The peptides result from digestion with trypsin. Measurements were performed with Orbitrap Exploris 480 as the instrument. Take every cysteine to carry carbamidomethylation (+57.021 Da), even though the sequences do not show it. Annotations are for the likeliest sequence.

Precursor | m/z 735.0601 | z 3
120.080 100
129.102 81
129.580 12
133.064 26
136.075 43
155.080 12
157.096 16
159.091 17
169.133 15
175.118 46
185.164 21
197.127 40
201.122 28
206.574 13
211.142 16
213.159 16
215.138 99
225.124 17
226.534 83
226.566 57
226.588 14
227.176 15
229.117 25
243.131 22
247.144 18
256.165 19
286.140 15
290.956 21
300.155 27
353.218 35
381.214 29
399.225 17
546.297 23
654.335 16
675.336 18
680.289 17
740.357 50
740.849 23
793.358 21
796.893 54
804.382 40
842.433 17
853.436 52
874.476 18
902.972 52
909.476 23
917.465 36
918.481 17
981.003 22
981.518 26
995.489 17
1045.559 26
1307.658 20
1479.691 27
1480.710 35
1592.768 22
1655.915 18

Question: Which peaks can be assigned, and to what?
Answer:
175.118 y1 +R
546.297 y5
675.336 y6 +E
804.382 y7 +E
917.465 y8 +I
1045.559 y9 +K
1307.658 y11 +FD
654.335 y11++
1479.691 y13 +GD
740.357 y13++
1592.768 y14 +L
796.893 y14++
853.436 y15++ +I
902.972 y16++ +V
981.003 y18++ +GV
243.131 b2 +EI
300.155 b3 +G
399.225 b4 +V
225.124 b2-H2O
381.214 b4-H2O
215.138 a2
129.102 int. GV-CO
157.096 int. GV
185.164 int. VI-CO
213.159 int. VI
227.176 int. IL
256.165 int. GVV
286.140 int. LGD
120.080 imm F

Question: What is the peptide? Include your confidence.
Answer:
1) EIGVVILGDFDKIEEGQSVR, probability 99%

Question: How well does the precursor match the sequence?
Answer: The computed m/z is 735.0583; the error is therefore +2.4 ppm.

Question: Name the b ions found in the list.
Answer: b2, b3 and b4.

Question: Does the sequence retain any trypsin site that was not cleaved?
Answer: 1 (after K12).

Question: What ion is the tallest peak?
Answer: It is imm F at m/z 120.080: the immonium ion of phenylalanine.